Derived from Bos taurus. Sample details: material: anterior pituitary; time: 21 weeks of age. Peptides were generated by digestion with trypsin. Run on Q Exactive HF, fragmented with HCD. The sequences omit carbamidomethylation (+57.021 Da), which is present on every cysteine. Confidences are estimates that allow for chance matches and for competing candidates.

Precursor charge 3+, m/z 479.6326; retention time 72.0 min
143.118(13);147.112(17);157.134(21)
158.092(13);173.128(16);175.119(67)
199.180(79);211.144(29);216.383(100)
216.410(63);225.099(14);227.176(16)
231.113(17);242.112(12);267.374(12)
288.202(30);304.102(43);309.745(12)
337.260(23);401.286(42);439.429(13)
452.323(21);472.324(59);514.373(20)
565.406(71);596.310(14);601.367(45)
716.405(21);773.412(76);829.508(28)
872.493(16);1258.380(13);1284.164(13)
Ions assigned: 158.092 = y1-NH3, 175.119 = y1, 199.180 = int LL-CO, 211.144 = int LP, 227.176 = int LL, 288.202 = y2, 337.260 = b3-H2O, 401.286 = y3, 452.323 = b4, 472.324 = y4, 565.406 = b5, 601.367 = y5, 773.412 = y7
First choice: KLLPLVGDEALIR (99%)
Mods: none | Monoisotopic mass: 1435.8762 Da | Precursor error: -0.2 ppm | Share of listed intensity explained: 54% | Bonds covered: 8 of 12 | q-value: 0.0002 | Species: Bos taurus | Precursor neutral mass: 1435.876 Da